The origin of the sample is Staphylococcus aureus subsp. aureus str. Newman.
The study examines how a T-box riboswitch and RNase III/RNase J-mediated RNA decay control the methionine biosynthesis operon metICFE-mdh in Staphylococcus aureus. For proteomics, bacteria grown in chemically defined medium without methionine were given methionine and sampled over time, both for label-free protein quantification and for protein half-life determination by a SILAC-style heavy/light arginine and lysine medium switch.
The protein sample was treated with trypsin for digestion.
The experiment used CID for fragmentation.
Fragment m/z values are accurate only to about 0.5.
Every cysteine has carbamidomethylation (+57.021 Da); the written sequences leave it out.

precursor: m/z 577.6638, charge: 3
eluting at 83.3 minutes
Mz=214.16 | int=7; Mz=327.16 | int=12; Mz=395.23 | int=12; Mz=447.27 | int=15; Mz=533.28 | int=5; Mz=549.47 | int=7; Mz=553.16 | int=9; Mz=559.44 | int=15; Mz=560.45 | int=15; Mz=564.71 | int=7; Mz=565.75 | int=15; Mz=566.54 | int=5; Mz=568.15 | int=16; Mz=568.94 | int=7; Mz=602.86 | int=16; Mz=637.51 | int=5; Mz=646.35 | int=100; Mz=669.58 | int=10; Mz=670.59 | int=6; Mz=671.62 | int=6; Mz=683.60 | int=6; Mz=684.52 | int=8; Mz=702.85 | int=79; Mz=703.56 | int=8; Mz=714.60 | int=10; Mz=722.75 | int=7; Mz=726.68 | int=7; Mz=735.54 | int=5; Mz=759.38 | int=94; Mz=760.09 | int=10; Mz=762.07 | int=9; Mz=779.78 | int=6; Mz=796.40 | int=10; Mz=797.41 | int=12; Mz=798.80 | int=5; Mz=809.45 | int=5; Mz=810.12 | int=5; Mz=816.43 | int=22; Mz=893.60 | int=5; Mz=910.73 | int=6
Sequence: VNLLSAQEEIELAK[Label:13C(6)15N(2)]R[Label:13C(6)15N(4)]
Certainty: 90%
Mods: a heavy SILAC label on K14 and a heavy SILAC label on R15
Formula: C62[13C]12H129N15[15N]6O25
Monoisotopic mass: 1729.9693 Da
Precursor mass error: +0.1 ppm
From protein: RNA polymerase sigma factor SigA (sigA, P0A0I8)
Position in protein: 109-123
Protein's organism: Staphylococcus aureus
Order taken from the database: A6-I10, E11-R15
Annotation: 602.86 (y(10)++); 646.35 (y(11)++); 702.85 (y(12)++); 759.38 (y(13)++); 816.43 (y(14)++); 214.16 (b(2)); 327.16 (b(3)); 549.47 (b(10)++); 637.51 (y(11)-H2O++)